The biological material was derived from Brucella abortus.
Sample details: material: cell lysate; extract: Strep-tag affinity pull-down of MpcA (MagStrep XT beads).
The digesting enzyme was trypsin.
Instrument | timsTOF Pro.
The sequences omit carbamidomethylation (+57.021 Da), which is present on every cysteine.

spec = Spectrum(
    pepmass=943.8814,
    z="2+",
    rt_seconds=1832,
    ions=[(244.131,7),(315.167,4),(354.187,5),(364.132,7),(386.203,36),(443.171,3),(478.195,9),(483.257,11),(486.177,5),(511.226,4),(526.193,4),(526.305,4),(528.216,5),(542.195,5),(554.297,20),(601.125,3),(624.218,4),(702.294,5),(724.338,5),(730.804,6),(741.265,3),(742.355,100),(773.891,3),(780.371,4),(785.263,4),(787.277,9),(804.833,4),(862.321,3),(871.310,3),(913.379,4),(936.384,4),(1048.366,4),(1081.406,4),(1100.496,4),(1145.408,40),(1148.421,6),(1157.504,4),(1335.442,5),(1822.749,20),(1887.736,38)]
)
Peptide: KDAAPAGMPGGM(ox)GGMGGM(ox)DF
Conf.: leaning, 75%
Runners-up: KDAAPAGMPGGM(ox)GGM(ox)GGMDF (doubtful, 25%)
The fragments leave the site open.
Protein match: Chaperonin GroEL (groEL, P0CB35) | Precursor neutral mass: 1885.748 Da
Peak labels for the first candidate:
742.355	b8+
1145.408	y12+
386.203	b4+
554.297	b6+
483.257	b5+
787.277	y8+
478.195	y5-CH4SO+
244.131	b2+
542.195	y5+
724.338	b8-H2O+
1100.496	b12+
1081.406	y12-CH4SO+
315.167	b3+
1157.504	b13+
1048.366	y11+